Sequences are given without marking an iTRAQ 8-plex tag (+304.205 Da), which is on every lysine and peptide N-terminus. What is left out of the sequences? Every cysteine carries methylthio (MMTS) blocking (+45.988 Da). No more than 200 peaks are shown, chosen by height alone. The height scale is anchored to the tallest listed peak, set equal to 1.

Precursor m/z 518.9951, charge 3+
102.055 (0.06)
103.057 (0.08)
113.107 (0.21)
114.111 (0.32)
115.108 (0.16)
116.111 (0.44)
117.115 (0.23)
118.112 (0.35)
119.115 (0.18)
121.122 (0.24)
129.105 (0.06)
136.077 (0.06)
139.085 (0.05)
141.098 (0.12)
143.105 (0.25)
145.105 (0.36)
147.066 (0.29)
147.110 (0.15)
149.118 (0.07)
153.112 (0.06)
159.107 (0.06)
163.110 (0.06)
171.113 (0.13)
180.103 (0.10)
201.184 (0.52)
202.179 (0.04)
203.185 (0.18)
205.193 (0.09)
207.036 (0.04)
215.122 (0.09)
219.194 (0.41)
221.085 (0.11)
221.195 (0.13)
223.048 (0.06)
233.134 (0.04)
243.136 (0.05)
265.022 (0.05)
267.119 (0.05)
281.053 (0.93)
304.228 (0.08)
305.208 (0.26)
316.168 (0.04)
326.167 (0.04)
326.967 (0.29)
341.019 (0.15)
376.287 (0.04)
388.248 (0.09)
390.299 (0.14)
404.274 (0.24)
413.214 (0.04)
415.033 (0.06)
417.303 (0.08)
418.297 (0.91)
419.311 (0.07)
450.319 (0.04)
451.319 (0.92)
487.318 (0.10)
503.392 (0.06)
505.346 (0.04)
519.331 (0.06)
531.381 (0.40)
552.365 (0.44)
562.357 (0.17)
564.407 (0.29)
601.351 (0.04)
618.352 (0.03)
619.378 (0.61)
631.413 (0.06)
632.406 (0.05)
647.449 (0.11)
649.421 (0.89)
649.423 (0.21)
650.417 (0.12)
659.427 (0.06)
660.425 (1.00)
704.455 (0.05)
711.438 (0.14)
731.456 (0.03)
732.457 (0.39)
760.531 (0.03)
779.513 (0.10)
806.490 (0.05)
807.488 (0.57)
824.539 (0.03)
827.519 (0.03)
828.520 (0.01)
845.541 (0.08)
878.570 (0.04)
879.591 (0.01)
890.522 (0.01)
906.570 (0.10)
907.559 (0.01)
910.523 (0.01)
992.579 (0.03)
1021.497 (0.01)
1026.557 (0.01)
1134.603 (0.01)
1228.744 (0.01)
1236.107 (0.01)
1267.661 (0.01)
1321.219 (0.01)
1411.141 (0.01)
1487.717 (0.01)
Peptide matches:
1) IIEFVPTK (0.99)
Molecular formula: C60[13C]14H123N15[15N]2O18 | Mass error: -0.5 ppm | Intensity explained: 46% | Backbone bonds with an ion: 7 of 7 | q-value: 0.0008 | Species: Homo sapiens | Neutral mass: 1553.963 Da | Residues whose order the peaks leave open: none
Ion assignments:
102.055  immonium E
113.107  tag reporter
114.111  tag reporter
115.108  tag reporter
116.111  tag reporter
117.115  tag reporter
118.112  tag reporter
119.115  tag reporter
121.122  tag reporter
390.299  a1
418.297  b1
451.319  y1
503.392  a2
531.381  b2
552.365  y2
631.413  y3-H2O
649.421  y3
660.425  b3
731.456  y4-NH3
807.488  b4
878.570  a5
906.570  b5

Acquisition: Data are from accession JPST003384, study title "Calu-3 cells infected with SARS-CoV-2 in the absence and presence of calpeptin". Taxon: Homo sapiens. The sample: strain: Calu-3; material: cells. Proteolysis was carried out with trypsin. Instrument = TripleTOF 5600.